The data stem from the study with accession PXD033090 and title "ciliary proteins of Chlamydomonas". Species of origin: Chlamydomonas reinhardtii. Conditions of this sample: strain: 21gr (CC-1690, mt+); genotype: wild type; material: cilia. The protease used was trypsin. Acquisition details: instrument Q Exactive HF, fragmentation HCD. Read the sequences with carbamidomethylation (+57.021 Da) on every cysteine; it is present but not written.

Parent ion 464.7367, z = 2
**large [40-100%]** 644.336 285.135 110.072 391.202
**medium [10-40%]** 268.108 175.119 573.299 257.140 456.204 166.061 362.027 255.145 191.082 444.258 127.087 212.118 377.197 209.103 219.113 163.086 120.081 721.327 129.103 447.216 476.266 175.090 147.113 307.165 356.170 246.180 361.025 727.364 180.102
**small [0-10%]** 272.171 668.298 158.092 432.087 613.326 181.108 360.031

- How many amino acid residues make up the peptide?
  A total of 8 residues.

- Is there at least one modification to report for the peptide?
  None to report.

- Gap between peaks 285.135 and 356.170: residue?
  The residue matching the gap of 71.035 is alanine (A), residue mass 71.037.

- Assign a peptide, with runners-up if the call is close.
  1. FHAEATPR 99%

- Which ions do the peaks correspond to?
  [(110.072, "imm(H)"), (120.081, "imm(F)"), (158.092, "y1-NH3"), (175.119, "y1"), (181.108, "int HA-CO"), (209.103, "int HA"), (255.145, "y2-NH3"), (257.140, "a2"), (272.171, "y2"), (285.135, "b2"), (356.170, "b3"), (391.202, "y7++"), (444.258, "y4"), (573.299, "y5"), (644.336, "y6")]

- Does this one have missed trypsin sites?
  Zero missed sites.

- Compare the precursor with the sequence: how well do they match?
  m/z (calc) = 464.7354; error = +2.8 ppm.